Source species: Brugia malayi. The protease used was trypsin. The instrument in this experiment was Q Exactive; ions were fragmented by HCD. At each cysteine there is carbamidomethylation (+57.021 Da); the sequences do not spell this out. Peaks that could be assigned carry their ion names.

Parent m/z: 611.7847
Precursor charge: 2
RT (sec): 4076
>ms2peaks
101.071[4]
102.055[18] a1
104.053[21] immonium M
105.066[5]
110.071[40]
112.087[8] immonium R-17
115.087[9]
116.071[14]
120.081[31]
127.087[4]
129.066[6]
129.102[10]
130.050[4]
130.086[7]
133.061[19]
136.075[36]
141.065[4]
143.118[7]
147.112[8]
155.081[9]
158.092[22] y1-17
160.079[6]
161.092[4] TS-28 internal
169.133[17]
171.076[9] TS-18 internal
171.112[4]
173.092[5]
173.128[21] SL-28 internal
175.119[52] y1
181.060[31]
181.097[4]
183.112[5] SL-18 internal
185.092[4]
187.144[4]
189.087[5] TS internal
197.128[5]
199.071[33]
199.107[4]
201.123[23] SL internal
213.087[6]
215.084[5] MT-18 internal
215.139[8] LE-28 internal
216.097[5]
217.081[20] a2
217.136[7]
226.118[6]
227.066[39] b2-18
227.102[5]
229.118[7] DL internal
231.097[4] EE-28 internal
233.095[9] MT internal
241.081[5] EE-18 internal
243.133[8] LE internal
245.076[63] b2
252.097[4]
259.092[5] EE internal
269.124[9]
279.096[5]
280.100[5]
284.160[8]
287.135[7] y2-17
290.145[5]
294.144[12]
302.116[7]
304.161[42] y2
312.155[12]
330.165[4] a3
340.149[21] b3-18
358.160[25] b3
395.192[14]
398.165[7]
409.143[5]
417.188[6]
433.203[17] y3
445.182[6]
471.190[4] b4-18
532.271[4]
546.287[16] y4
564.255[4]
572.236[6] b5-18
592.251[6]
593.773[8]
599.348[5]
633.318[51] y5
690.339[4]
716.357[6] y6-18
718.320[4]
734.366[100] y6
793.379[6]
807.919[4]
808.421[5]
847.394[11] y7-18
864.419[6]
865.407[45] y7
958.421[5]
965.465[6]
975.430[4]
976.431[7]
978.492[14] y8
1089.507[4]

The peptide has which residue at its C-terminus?
R, that is, arginine.

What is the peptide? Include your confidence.
EDLMTSLEER (prob. 0.99)

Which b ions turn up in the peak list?
b2 and b3.